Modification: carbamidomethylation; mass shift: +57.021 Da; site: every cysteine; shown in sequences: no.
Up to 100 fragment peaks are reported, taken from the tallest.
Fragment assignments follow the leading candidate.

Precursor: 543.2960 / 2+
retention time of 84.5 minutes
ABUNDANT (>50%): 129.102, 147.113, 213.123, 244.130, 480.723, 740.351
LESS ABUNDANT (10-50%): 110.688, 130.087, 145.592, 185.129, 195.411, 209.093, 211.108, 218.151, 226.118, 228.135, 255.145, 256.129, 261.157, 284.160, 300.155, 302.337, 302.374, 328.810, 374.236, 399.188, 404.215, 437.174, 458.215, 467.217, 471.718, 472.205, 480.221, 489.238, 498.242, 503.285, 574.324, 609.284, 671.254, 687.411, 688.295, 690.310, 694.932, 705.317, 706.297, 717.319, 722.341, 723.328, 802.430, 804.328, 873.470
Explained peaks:
y1-H2O	129.102
y1-NH3	130.087
y1	147.113
a2	185.129
b2	213.123
y2	218.151
int. AVG	228.135
b3	284.160
int. IAD	300.155
b4	399.188
y4	404.215
y5	503.285
y6	574.324
y7	687.411
y8	802.430
y9	873.470
ID: [Formyl]-AIADLAVGEAK
Assignment confidence: probable
Modified residues: formylation on the N-terminus | Elemental formula: C47H80N12O17 | Calculated monoisotopic mass: 1084.5764 Da | Error: +0.9 ppm | Explained intensity: 40% | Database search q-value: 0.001 | Source protein: External NADH-ubiquinone oxidoreductase 1, mitochondrial (NDE1, P40215) | Protein positions: 505-515

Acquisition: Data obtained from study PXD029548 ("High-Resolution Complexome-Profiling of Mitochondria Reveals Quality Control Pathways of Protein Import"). The specimen is from Saccharomyces cerevisiae. The sample: material: isolated mitochondria; extract: digitonin-solubilised protein complexes, blue native gel slice; fraction: gel slice 113. Protease: trypsin. MS used: Orbitrap Exploris 480.